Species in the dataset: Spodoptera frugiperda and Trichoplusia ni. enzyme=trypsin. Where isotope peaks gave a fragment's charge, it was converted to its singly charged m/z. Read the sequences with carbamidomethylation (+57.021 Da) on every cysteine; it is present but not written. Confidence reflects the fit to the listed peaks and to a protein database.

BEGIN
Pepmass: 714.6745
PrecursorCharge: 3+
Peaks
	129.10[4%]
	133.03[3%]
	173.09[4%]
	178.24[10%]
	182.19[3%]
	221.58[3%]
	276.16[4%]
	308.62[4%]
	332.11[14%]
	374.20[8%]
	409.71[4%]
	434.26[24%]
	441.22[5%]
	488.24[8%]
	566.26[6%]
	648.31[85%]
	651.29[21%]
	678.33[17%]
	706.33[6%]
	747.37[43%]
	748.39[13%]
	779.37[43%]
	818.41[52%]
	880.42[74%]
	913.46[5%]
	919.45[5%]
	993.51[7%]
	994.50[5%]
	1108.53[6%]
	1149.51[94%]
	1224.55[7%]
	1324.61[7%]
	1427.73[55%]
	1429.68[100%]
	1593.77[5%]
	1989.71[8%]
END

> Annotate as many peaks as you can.
m/z 129.10: y1-H2O
m/z 173.09: internal TA
m/z 332.11: internal TDD
m/z 374.20: b7^2
m/z 409.71: b8^2
m/z 434.26: y3
m/z 566.26: b11-H2O^2
m/z 648.31: b6
m/z 678.33: y5
m/z 747.37: b7
m/z 779.37: y6
m/z 818.41: b8
m/z 880.42: y7
m/z 919.45: b9
m/z 993.51: y8
m/z 1108.53: y9
m/z 1149.51: b11
m/z 1324.61: y11
m/z 1593.77: b15

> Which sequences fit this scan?
RFGTADVATDDLTTEDMRK, 99%

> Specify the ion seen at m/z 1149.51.
The peak at m/z 1149.51 is the ion b11, which here means the first 11 residues (RFGTADVATDD), charge 1+.

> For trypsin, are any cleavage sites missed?
The count is 2, after R1 and R18.